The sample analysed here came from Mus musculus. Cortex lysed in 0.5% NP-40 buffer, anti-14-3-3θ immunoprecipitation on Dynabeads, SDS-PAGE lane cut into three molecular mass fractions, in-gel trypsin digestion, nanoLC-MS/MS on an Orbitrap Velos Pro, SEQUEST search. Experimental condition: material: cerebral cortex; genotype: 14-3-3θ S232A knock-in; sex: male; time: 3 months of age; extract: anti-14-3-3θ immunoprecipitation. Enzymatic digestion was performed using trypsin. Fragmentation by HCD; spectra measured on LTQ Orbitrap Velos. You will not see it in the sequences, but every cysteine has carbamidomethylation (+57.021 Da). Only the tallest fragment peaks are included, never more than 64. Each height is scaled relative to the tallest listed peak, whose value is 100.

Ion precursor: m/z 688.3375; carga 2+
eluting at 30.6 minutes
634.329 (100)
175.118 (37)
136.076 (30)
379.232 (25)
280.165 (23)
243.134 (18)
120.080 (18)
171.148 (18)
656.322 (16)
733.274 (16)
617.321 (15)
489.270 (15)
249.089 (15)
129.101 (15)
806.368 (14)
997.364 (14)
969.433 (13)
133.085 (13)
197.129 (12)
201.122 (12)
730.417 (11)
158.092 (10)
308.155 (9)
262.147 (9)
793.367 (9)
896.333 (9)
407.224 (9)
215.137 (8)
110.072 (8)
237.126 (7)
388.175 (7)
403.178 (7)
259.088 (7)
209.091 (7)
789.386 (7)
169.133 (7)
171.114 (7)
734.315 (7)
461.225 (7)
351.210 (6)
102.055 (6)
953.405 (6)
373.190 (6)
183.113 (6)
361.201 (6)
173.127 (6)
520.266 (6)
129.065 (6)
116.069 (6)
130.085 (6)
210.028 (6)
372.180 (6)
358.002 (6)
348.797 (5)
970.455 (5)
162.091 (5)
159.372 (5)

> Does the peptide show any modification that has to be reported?
Reportable modification: yes; cyclisation to pyroglutamate on the N-terminus.

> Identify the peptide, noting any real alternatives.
{"[-17.0265]-QPVVYGDPFQSR": "firm"}

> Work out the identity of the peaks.
120.080 immonium F; 136.076 immonium Y; 158.092 y1-NH3+; 169.133 internal PV-CO; 175.118 y1+; 197.129 internal PV; 209.091 b2+; 262.147 y2+; 280.165 a3+; 308.155 b3+; 373.190 y3-NH3+; 379.232 a4+; 407.224 b4+; 634.329 y5+; 806.368 y7+; 969.433 y8+

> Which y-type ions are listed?
y1, y2, y5, y7 and y8.

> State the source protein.
Protein bassoon (Bsn, O88737), residues 1752 to 1763.

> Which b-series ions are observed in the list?
b2, b3 and b4.

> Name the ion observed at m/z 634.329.
For m/z 634.329, the assignment is y5+: the last 5 residues (PFQSR), charge 1+.